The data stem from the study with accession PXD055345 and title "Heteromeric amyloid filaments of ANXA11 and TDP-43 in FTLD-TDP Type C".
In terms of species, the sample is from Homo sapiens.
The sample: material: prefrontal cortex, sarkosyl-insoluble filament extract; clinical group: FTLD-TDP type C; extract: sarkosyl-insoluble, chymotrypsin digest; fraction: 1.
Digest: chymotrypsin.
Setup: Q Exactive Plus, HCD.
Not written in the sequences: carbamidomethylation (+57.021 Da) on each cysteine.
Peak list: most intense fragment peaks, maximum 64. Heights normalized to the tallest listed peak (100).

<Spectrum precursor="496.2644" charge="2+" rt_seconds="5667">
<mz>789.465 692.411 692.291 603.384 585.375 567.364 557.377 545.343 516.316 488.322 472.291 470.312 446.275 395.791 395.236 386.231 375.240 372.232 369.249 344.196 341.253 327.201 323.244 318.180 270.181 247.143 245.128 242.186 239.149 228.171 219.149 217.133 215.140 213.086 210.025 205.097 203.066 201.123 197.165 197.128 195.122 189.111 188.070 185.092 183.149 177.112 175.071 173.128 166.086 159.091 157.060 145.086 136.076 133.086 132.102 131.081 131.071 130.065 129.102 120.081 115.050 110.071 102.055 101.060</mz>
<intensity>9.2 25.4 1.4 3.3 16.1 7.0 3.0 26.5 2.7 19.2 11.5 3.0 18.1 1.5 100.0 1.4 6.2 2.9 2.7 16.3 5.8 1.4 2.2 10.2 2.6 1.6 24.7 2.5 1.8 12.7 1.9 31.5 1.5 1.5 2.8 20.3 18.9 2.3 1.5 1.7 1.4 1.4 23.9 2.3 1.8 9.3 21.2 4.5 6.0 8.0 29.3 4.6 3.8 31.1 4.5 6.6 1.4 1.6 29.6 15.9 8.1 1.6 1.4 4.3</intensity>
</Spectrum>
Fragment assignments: {"120.081": "imm F", "159.091": "imm W", "175.071": "a2", "185.092": "DP-CO internal", "203.066": "b2", "205.097": "y1", "213.086": "DP internal", "217.133": "PF-CO internal", "219.149": "FV-CO internal", "228.171": "VK internal", "242.186": "KL internal", "245.128": "PF internal", "247.143": "FV internal", "318.180": "y2", "341.253": "VKL internal", "344.196": "PFV internal", "375.240": "FVK internal", "395.236": "y6++", "446.275": "y3", "472.291": "PFVK internal", "488.322": "FVKL internal", "545.343": "y4", "585.375": "PFVKL internal", "692.411": "y5", "789.465": "y6"}
Call: SDPFVKLW
Assignment confidence: almost certain, 99%
Could also be: none found
Formula: C49H70N10O12
Calculated monoisotopic mass: 990.5175 Da
Precursor mass error: -3.2 ppm
Intensity explained: 66%
Bond coverage: 6 of 7
Organism: Homo sapiens